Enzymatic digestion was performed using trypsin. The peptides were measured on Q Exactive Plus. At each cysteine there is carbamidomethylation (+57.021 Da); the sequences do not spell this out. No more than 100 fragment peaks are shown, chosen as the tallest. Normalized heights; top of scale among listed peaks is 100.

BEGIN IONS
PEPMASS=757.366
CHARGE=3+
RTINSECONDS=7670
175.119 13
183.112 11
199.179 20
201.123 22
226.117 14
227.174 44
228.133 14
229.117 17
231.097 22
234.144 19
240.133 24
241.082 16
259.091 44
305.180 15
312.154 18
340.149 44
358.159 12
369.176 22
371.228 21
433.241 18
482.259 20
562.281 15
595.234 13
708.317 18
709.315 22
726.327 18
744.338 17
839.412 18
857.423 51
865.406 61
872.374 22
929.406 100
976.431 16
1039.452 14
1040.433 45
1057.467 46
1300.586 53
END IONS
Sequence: EEVEGSLLLGSVQGYM(ox)EQASK
Probability correct: 0.99
Mods: oxidation on M16 | Molecular formula: C96H156N24O37S | Theoretical neutral mass: 2269.0784 Da | Explained intensity: 84% | Bonds covered: 13 of 20 | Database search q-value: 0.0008 | Measured neutral mass: 2269.076 Da
Assigned peaks:
y2 +SK	234.144
y3 +A	305.180
y4 +Q	433.241
y5 +E	562.281
y6 +M(ox)	709.315
y7 +Y	872.374
y8 +G	929.406
y9 +Q	1057.467
y12 +GSV	1300.586
b2 +EE	259.091
b3 +V	358.159
b7	744.338
b8 +L	857.423
y8-64	865.406
y9-18	1039.452
y9-17	1040.433
b2-18	241.082
b3-18	340.149
b7-18	726.327
b8-18	839.412
a2	231.097
internal SL-18	183.112
internal LL-28	199.179
internal SL	201.123
internal LL	227.174
internal VQ	228.133
internal EV	229.117
internal GSLL	371.228